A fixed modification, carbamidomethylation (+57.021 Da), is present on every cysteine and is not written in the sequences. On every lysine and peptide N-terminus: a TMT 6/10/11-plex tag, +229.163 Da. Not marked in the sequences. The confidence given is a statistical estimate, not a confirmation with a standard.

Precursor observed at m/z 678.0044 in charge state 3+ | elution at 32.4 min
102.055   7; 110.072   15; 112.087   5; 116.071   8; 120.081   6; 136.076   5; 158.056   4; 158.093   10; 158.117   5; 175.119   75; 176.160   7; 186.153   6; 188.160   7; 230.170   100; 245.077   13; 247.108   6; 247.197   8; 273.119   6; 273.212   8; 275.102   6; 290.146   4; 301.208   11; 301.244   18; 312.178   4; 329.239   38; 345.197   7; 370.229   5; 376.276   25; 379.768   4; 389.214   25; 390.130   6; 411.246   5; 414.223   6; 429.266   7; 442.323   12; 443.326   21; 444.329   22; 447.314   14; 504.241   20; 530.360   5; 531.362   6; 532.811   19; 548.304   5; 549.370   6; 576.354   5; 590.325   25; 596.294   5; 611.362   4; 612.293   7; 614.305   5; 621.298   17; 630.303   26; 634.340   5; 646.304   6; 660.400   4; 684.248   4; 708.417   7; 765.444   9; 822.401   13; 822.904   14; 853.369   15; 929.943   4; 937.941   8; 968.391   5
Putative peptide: AQKYDDSFDDVDR (high)
PTMs: only the fixed ones
Elemental formula: C82[13C]8H136N20[15N]2O31
Theoretical neutral mass: 2030.9951 Da
Precursor mass error: -1.8 ppm
Explained intensity: 47%
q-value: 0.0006
Protein match: Mitogen-activated protein kinase 12 (Mapk12, O08911)
Position in protein: 323-335
Stretches of unproven order: K3-D5, S7-D9
Peak annotations:
ion	m/z
tag ion	230.170
y(1)	175.119
b(6)^2+	590.325
y(3)	389.214
y(4)	504.241
b(5)^2+	532.811
y(7)	853.369
b(10)^2+ 13C	822.904
b(10)^2+	822.401
b(1)	301.208
y(1)-NH3	158.093
a(1)	273.212
b(2)	429.266
y(2)-NH3	273.119
immonium F	120.081
immonium R-NH3	112.087
y(8)	968.391
immonium Y	136.076
y(2)	290.146

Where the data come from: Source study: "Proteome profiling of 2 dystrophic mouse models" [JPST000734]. Taxon: Mus musculus. Experimental condition: strain: C57BL/6 background; material: tibialis anterior muscle; health: mixed: healthy and Duchenne muscular dystrophy models; time: 80 weeks of age; multiplexed genotypes: wild type, mdx, mdx52 (3 mice each); fraction: IEF fraction 18. Digestion of the proteins employed trypsin. Instrument: Q Exactive, HCD.